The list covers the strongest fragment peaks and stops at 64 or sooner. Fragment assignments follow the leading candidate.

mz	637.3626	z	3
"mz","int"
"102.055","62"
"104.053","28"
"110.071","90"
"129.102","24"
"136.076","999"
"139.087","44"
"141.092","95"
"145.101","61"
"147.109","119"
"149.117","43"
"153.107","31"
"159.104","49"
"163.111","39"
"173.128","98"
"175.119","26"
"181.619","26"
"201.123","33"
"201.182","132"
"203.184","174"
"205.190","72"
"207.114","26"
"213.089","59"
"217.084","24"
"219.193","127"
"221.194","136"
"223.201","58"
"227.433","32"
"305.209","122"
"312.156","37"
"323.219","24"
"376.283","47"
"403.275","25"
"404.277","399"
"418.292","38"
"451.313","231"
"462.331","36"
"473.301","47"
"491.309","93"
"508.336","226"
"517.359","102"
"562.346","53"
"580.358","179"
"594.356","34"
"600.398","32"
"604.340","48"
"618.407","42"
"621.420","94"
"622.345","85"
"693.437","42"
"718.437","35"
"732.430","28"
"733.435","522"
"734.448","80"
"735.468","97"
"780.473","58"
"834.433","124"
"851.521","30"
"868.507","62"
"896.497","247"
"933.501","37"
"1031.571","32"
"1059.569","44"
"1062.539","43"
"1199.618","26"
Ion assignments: 451.313 y1, 580.358 y2, 693.437 y3, 780.473 y4, 851.521 y5, 404.277 b1, 517.359 b2, 618.407 b3, 733.435 b4, 896.497 b5, 1059.569 b6, 562.346 y2-H2O, 600.398 b3-H2O, 1199.618 b8-H2O, 376.283 a1, 868.507 a5, 1031.571 a6, 173.128 int SL-CO, 201.123 int SL, 102.055 imm. E, 136.076 imm. Y, 305.209 tag ion
Suggested sequence: [iTRAQ8plex]-VLTDYYASLEK[iTRAQ8plex]
Assignment confidence: 99%
Modified residues: an iTRAQ 8-plex tag on the N-terminus and an iTRAQ 8-plex tag on K11; Molecular formula: C74[13C]14H140N18[15N]2O26; Share of listed intensity explained: 56%; Backbone bonds with an ion: 10 of 10; Measured neutral mass: 1909.066 Da; Order not fixed by the main ion series: none

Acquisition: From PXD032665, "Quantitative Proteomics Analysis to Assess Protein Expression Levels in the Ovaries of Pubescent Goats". The sample comes from Capra hircus. The sample: strain: Anhui white goat; material: ovary; itraq mix: prepubertal and pubertal ovaries. Digestion: trypsin. The mass spectrometer used for acquisition was Q Exactive HF.